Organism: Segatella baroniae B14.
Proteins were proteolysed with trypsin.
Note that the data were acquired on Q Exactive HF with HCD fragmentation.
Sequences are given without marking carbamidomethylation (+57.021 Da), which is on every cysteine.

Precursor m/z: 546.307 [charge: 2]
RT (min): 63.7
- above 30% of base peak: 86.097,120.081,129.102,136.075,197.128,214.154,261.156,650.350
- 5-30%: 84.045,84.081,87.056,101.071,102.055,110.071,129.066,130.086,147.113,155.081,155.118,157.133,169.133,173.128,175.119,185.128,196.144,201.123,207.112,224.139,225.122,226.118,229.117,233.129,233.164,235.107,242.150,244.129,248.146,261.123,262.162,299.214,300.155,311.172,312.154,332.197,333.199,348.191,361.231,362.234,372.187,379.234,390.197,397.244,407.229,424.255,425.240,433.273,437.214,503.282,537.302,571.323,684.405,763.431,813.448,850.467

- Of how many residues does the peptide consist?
  9 residues in total.

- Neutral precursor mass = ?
  By the relation M = (m/z − 1.00728) × 2, M is 1090.599 Da.

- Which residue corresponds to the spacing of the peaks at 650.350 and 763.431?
  Difference 113.081, in line with leucine or isoleucine (L/I) (residue mass 113.084).

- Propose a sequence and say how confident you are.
  QLSIFLENK
Estimated confidence: 0.99
Not ruled out: none

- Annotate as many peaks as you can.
  147.113 is y1; 261.156 is y2; 390.197 is y3; 503.282 is y4; 650.350 is y5; 763.431 is y6; 850.467 is y7; 242.150 is b2; 129.102 is y1-18; 130.086 is y1-17; 244.129 is y2-17; 372.187 is y3-18; 224.139 is b2-18; 225.122 is b2-17; 311.172 is b3-18; 312.154 is b3-17; 424.255 is b4-18; 425.240 is b4-17; 571.323 is b5-18; 684.405 is b6-18; 813.448 is b7-18; 101.071 is a1; 214.154 is a2; 537.302 is precursor-18^2+; 173.128 is LS-28 internal; 201.123 is LS internal; 348.191 is SIF internal; 84.045 is E-18 immonium; 84.081 is K-17 immonium; 86.097 is L/I immonium; 87.056 is N immonium; 102.055 is E immonium; 120.081 is F immonium

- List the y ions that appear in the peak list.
  y1, y2, y3, y4, y5, y6 and y7.

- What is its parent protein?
  ACT domain-containing protein (PBR_0930, D8DVD0), residues 5 to 13.

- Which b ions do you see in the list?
  b2.

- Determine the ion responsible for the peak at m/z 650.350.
  m/z: 650.350 | Ion: y5 | Description: the last 5 residues (FLENK), charge 1+